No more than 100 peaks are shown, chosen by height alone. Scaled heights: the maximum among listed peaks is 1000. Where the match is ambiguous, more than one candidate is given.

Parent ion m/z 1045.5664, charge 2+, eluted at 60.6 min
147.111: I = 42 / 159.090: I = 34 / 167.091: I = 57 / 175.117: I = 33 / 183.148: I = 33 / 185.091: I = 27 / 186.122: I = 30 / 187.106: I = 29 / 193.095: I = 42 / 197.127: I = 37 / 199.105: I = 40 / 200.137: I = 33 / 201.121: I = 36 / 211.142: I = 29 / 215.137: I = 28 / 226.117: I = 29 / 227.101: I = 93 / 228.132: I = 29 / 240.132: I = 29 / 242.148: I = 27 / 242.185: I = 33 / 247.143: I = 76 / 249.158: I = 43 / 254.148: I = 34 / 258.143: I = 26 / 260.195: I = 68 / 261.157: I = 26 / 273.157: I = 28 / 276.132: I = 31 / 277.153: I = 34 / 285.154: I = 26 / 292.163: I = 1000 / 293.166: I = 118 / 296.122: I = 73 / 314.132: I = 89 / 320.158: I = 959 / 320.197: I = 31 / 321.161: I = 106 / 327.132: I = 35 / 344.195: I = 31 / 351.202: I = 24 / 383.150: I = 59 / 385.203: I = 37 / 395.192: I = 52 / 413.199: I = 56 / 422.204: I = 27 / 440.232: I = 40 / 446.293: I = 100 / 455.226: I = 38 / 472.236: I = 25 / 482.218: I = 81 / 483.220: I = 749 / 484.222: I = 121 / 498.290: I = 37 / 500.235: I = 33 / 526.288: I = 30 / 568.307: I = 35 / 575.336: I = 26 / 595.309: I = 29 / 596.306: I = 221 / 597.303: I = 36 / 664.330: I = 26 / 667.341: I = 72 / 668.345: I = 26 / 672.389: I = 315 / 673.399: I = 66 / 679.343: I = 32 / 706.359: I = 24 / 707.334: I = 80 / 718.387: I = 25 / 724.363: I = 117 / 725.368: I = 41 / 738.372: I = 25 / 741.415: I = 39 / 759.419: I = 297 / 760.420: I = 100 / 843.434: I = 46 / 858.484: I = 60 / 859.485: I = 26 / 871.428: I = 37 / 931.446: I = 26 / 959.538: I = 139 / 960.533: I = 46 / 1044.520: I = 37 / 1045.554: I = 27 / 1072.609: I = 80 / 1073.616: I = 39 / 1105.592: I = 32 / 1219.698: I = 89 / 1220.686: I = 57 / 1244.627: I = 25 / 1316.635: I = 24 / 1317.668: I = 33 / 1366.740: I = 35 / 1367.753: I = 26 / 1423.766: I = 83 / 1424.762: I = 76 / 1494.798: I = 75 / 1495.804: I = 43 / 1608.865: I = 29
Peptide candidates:
#1 (cam)-VYYIAGFFLTVSPESVLK, more likely than not, 75%
Precursor neutral mass: 2089.118 Da
Annotated peaks:
147.111,y1+
260.195,y2+
446.293,y4+
575.336,y5+
672.389,y6+
759.419,y7+
858.484,y8+
959.538,y9+
1072.609,y10+
1219.698,y11+
1366.740,y12+
1423.766,y13+
1494.798,y14+
320.158,b2+
483.220,b3+
596.306,b4+
667.341,b5+
724.363,b6+
871.428,b7+
242.185,y2-H2O+
741.415,y7-H2O+
706.359,b6-H2O+
292.163,a2+
455.226,a3+
568.307,a4+
843.434,a7+
1045.554,precursor++
185.091,SP internal
187.106,VS internal
197.127,LT-H2O internal
199.105,PE-CO internal
201.121,TV internal
215.137,LT internal
227.101,PE internal
242.148,IAG internal
249.158,YI-CO internal
261.157,FL internal
276.132,AGF internal
277.153,YI internal
296.122,SPE-H2O internal
314.132,SPE internal
327.132,YY internal
385.203,TVSP internal
413.199,VSPE internal
293.166,a2+ isotope
321.161,b2+ isotope
484.222,b3+ isotope
668.345,b5+ isotope
725.368,b6+ isotope
760.420,y7+ isotope
859.485,y8+ isotope
960.533,y9+ isotope
1073.616,y10+ isotope
1367.753,y12+ isotope
1424.762,y13+ isotope
1495.804,y14+ isotope

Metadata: Conditions of this sample: genotype: wild type. Enzyme used for proteolysis: trypsin. The spectra were recorded with HCD fragmentation.